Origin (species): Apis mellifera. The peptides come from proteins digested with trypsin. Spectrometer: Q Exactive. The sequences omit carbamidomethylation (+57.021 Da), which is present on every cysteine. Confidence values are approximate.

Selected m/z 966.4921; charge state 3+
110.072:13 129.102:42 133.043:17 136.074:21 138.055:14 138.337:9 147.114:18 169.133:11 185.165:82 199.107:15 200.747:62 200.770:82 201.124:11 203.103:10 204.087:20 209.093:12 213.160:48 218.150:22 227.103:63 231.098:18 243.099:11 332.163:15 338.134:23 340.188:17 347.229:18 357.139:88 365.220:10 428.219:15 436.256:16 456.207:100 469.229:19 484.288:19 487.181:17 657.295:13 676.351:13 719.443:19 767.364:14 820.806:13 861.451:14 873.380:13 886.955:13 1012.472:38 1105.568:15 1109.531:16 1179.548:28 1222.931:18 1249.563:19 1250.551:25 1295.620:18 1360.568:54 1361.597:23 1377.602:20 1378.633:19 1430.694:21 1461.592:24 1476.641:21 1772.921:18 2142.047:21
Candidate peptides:
  VIEPELESTQPVTNHDSSTNGLIAFAK (60%)
  anything else (40%)
Ion assignments:
110.072 13 Imm-H
129.102 42 y1-H2O
133.043 17 n/a
136.074 21 n/a
138.055 14 n/a
138.337 9 n/a
147.114 18 y1
169.133 11 n/a
185.165 82 a2
199.107 15 n/a
200.747 62 n/a
200.770 82 n/a
201.124 11 y2-NH3
203.103 10 n/a
204.087 20 n/a
209.093 12 n/a
213.160 48 b2
218.150 22 y2
227.103 63 n/a
231.098 18 n/a
243.099 11 n/a
332.163 15 n/a
338.134 23 n/a
340.188 17 n/a
347.229 18 n/a
357.139 88 n/a
365.220 10 y3
428.219 15 n/a
436.256 16 y4
456.207 100 n/a
469.229 19 n/a
484.288 19 n/a
487.181 17 n/a
657.295 13 n/a
676.351 13 n/a
719.443 19 y7
767.364 14 n/a
820.806 13 n/a
861.451 14 n/a
873.380 13 n/a
886.955 13 n/a
1012.472 38 n/a
1105.568 15 n/a
1109.531 16 b10-NH3
1179.548 28 n/a
1222.931 18 n/a
1249.563 19 n/a
1250.551 25 n/a
1295.620 18 n/a
1360.568 54 n/a
1361.597 23 n/a
1377.602 20 n/a
1378.633 19 n/a
1430.694 21 n/a
1461.592 24 n/a
1476.641 21 n/a
1772.921 18 n/a
2142.047 21 n/a